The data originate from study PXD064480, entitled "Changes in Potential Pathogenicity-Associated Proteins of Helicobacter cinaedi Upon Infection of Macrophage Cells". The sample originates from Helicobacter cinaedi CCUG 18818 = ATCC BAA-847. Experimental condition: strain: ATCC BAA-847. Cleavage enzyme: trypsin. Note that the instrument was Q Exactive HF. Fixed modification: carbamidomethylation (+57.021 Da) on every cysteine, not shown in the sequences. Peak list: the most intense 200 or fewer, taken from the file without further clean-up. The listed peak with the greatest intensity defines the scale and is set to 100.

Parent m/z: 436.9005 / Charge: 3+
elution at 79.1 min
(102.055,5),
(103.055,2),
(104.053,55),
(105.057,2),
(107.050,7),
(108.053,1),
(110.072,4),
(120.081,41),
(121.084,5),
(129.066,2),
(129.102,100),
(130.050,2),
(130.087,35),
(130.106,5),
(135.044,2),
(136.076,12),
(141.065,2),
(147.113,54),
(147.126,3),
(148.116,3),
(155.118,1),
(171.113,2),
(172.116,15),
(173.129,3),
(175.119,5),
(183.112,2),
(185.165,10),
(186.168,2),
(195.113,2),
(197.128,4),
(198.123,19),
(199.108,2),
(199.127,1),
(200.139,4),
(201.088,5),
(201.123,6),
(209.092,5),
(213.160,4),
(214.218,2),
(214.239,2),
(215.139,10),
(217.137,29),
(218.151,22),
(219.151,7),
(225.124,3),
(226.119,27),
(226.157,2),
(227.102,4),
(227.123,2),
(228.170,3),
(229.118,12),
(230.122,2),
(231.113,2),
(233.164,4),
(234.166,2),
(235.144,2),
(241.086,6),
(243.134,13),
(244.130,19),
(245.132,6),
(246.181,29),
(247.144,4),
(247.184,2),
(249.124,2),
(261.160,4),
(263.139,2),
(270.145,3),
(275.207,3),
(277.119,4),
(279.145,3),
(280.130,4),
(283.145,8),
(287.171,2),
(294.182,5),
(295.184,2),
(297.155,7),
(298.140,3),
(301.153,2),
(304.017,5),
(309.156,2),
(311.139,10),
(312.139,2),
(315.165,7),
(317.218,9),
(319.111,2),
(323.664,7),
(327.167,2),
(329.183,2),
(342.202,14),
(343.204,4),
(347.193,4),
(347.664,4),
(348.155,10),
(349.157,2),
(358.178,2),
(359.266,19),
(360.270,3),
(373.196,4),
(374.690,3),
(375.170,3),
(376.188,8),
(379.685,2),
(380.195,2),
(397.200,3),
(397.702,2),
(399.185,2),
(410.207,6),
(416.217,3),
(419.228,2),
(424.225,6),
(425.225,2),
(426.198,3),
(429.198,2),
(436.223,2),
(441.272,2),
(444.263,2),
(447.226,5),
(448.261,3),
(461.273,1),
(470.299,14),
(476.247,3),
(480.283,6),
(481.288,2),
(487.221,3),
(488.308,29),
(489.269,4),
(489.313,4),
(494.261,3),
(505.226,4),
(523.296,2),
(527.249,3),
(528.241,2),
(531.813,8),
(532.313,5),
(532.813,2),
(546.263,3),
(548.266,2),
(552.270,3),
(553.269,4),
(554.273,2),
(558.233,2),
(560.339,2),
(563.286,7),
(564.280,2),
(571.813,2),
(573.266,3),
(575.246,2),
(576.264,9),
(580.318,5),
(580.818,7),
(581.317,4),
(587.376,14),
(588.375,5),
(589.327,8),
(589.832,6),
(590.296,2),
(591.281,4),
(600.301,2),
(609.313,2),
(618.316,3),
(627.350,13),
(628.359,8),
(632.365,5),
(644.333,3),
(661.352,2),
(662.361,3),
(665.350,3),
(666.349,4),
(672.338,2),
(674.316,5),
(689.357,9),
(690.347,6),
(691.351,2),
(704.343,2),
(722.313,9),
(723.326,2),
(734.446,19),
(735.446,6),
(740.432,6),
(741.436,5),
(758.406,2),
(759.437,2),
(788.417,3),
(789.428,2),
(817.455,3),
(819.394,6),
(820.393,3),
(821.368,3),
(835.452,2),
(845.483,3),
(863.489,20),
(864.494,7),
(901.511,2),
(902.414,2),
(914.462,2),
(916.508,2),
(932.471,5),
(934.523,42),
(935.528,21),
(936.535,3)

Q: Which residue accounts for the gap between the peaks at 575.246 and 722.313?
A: The distance between the peaks is 147.067, which fits the residue mass of phenylalanine (F), 147.068.

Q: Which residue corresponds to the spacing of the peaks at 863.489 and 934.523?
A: The gap comes to 71.034. The residue that fits is alanine (A), residue mass 71.037.

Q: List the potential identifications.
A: MN[Deamidated]KAEFVELVK
Confidence: 0.99
Also possible: none in contention

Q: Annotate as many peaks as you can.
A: 102.06 imm. E; 104.05 imm. M; 105.06 imm. M iso1; 120.08 imm. F; 121.08 imm. F iso1; 129.10 y1-H2O+; 130.09 y1-NH3+; 130.11 y1-H2O+ iso1; 147.11 y1+; 148.12 y1+ iso1; 228.17 y2-H2O+; 246.18 y2+; 247.18 y2+ iso1; 315.17 int(N[Deamidated]KA); 329.18 int(KAE); 342.20 int(VEL); 343.20 int(VEL) iso1; 348.16 int(AEF); 349.16 int(AEF) iso1; 358.18 int(EFV-H2O); 359.27 y3+; 360.27 y3+ iso1; 375.17 b3+; 376.19 int(EFV); 441.27 int(VELV); 447.23 int(AEFV); 470.30 y4-H2O+; 476.25 int(KAEF); 488.31 y4+; 489.27 int(FVEL); 489.31 y4+ iso1; 505.23 int(EFVE); 523.30 y9-NH3++; 531.81 y9++; 532.31 y9++ iso1; 532.81 y9++ iso2; 575.25 b5+; 580.32 y10-H2O++; 580.82 y10-NH3++; 581.32 y10-NH3++ iso1; 587.38 y5+; 588.38 y5+ iso1; 589.33 y10++; 589.83 y10++ iso1; 722.31 b6+; 734.45 y6+; 735.45 y6+ iso1; 845.48 y7-H2O+; 863.49 y7+; 864.49 y7+ iso1; 916.51 y8-H2O+; 934.52 y8+; 935.53 y8+ iso1; 936.54 y8+ iso2

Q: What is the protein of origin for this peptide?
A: DNA-binding protein HU (hup, A0AAI8QHU3), residues 1 to 11.

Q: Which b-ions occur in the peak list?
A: b3, b5 and b6.